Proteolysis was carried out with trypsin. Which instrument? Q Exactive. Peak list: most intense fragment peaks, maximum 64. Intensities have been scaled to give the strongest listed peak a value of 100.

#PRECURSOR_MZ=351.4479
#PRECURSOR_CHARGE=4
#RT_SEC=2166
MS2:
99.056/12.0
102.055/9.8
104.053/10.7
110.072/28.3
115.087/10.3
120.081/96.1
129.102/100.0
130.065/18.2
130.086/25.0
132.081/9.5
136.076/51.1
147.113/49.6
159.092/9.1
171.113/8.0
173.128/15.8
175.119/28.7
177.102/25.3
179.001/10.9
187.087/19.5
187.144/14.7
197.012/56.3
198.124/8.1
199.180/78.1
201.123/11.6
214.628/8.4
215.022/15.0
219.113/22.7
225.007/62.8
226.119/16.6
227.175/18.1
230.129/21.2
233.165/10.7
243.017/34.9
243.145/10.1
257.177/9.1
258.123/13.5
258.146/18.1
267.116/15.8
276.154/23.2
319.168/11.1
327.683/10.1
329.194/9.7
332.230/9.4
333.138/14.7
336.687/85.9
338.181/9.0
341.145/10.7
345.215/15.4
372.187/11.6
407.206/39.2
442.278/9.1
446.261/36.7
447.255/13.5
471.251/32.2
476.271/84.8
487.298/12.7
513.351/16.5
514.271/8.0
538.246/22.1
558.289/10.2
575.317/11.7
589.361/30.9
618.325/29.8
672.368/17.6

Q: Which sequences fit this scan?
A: {"NKEVFIPQDGKK": "99%"}

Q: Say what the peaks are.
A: imm. E = 102.055; imm. F = 120.081; y1-18 = 129.102; y1-17 = 130.086; y1 = 147.113; b2-17 = 226.119; b2 = 243.145; y6-18^2 = 327.683; y3 = 332.230; y6^2 = 336.687; int PQD = 341.145; b3 = 372.187; y4 = 447.255; b4 = 471.251; y5-17 = 558.289; y5 = 575.317; b5 = 618.325; y6 = 672.368

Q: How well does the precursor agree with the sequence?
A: Computed m/z 351.4477, giving +0.6 ppm error.

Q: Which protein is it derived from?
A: Cysteine--tRNA ligase, cytoplasmic (CARS1, P49589, Homo sapiens), residues 38 to 49.

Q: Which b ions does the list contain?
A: b2, b3, b4 and b5.

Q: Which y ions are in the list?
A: y1, y3, y4, y5 and y6.